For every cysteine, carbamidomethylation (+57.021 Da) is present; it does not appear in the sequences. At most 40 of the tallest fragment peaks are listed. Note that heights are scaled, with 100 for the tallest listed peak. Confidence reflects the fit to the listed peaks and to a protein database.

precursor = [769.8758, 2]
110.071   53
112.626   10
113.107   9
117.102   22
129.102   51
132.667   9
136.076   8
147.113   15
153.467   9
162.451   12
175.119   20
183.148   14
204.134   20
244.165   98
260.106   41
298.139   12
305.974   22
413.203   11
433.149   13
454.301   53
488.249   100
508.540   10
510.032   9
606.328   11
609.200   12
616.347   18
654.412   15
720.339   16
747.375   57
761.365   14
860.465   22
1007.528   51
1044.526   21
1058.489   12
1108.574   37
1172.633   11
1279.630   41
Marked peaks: y1 = 175.119, y4 = 488.249, y5 = 616.347, y6 = 747.375, y7 = 860.465, y8 = 1007.528, y9 = 1108.574, y11 = 1279.630, y12²⁺ = 720.339, b2 = 260.106, parent-NH3²⁺ = 761.365, internal-CGNT = 433.149
What it could be:
  VCGNTFLMKPSER (prob. 0.99)
Molecular formula: C65H107N19O20S2; Monoisotopic mass: 1537.7381 Da; Matched intensity: 45%; Backbone bonds with an ion: 9 of 12; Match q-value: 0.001; Source protein: Methylmalonate-semialdehyde/malonate-semialdehyde dehydrogenase [acylating], mitochondrial (ALDH6A1, Q02252); Protein positions: 201-213; Organism: Homo sapiens; Precursor neutral mass: 1537.737 Da; Cleavage: one end was not made by the enzyme

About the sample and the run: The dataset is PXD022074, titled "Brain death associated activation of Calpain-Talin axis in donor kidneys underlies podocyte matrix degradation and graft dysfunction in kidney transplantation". Sample from Homo sapiens. Sample conditions: run type: fraction series; material: kidney cortex biopsy, pooled; fraction: gel slice 13. enzyme=trypsin. The instrument in this experiment was Q Exactive HF.